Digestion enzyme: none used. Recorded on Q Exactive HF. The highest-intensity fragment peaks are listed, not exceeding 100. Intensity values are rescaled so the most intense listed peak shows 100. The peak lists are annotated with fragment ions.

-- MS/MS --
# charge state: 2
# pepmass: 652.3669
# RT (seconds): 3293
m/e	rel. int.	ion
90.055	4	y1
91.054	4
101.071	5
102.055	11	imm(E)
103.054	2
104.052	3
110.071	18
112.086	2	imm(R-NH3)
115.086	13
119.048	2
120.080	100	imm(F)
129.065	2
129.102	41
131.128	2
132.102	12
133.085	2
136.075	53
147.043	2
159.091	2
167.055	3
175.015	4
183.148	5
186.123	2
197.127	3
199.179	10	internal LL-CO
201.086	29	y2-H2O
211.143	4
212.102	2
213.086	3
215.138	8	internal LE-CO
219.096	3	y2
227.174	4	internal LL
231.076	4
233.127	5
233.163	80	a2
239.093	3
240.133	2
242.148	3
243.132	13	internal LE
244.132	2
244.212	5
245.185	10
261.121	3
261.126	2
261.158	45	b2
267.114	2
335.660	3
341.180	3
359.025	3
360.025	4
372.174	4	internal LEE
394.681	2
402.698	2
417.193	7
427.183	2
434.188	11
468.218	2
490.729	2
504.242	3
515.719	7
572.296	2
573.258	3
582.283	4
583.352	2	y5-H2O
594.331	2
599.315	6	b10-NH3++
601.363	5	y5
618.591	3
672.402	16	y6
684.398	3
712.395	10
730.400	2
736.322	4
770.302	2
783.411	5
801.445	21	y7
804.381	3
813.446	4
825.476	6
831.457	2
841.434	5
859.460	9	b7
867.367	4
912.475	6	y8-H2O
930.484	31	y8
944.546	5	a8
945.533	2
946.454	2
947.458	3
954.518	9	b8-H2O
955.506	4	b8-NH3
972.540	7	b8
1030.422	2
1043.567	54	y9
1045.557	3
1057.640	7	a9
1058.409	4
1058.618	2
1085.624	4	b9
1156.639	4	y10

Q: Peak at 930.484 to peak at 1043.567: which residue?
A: The gap equals 113.083 and corresponds to leucine or isoleucine (L/I), which has a residue mass of 113.084.

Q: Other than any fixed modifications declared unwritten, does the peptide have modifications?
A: Negative.

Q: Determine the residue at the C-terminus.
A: Alanine, A.

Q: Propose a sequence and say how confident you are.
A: FLLEEARLIEA (99%)

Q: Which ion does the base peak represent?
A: What appears at m/z 120.080 is imm(F), namely the immonium ion of phenylalanine.

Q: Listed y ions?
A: y1, y2, y5, y6, y7, y8, y9 and y10.

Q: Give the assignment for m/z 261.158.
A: m/z 261.158 is assigned as b2, that is, the first 2 residues (FL), charge 1+.